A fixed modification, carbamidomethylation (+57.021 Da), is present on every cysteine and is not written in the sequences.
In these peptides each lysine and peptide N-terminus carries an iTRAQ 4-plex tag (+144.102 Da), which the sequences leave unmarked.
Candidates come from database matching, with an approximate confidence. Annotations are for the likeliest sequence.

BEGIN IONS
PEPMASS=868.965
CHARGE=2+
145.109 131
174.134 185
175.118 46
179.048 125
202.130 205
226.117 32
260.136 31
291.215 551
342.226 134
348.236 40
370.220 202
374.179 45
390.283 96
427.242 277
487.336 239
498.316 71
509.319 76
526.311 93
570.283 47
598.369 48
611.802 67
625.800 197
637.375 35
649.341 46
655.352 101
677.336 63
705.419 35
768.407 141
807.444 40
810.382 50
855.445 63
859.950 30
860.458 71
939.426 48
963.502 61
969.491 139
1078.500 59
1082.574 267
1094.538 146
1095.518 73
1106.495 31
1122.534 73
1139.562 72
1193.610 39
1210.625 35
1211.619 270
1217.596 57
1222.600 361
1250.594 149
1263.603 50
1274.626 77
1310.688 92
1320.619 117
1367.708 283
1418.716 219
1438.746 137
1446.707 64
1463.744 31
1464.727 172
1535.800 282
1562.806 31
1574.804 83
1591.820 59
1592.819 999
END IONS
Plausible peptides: no reliable match
Neutral mass: 1735.915 Da

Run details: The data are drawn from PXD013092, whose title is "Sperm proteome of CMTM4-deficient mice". Species: Mus musculus. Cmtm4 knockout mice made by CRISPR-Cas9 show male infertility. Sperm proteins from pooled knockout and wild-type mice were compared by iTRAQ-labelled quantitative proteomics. Conditions of this sample: material: sperm; itraq mix: Cmtm4 knockout and wild type. Peptides were produced with trypsin as the protease. Spectrometer: Q Exactive.